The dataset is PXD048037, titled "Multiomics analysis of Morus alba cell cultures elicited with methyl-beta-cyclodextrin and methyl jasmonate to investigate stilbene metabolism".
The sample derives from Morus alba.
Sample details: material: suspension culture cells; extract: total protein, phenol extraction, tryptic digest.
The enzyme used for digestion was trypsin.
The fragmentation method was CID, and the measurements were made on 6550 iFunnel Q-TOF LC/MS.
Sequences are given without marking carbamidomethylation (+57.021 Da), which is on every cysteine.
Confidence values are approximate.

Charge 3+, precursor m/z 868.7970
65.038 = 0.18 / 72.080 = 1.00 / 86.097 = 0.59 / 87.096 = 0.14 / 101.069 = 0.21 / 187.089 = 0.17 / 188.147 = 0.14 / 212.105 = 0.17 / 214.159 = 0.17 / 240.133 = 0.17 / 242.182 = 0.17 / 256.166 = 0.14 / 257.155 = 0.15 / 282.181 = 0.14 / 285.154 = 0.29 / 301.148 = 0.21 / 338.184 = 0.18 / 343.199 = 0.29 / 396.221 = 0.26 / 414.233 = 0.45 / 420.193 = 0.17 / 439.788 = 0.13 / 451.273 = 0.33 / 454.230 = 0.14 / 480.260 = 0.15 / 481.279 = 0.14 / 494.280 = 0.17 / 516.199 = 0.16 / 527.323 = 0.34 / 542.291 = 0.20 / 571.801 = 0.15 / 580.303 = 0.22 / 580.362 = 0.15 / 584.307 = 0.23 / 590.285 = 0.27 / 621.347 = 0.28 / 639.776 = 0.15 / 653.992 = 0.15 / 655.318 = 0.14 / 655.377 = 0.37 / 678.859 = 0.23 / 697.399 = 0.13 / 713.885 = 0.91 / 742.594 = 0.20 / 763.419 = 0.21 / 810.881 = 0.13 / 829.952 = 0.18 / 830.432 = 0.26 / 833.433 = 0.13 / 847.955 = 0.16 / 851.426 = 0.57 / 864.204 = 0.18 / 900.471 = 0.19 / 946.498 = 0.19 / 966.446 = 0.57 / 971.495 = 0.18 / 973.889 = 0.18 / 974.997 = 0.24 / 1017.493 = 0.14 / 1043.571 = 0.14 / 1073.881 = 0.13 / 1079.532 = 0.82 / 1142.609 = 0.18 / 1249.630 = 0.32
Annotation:
- 72.08: imm(V)
- 86.10: imm(L/I)
- 256.17: b3
- 285.15: internal-VNA
- 338.18: y2
- 343.20: b4
- 396.22: b5-18
- 414.23: b5
- 451.27: y3
- 481.28: internal-PVVNA
- 527.32: b6
- 655.38: b7
- 829.95: y15^2
- 851.43: y7
- 946.50: b9
- 966.45: y8
- 1043.57: b10
- 1079.53: y9
- 1142.61: b11
- 1249.63: y11
Assignment: AAISALQYQPVVNAVIDGDDIIYR
P(correct): 0.99
Modified residues: none
Elemental formula: C117H186N30O37
Calculated monoisotopic mass: 2603.3595 Da
Share of listed intensity explained: 46%
Cleavages seen: 14 of 23
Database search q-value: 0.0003
Protein: dihydrolipoyllysine-residue succinyltransferase (L484_011938, W9R4B7)
Precursor neutral mass: 2603.369 Da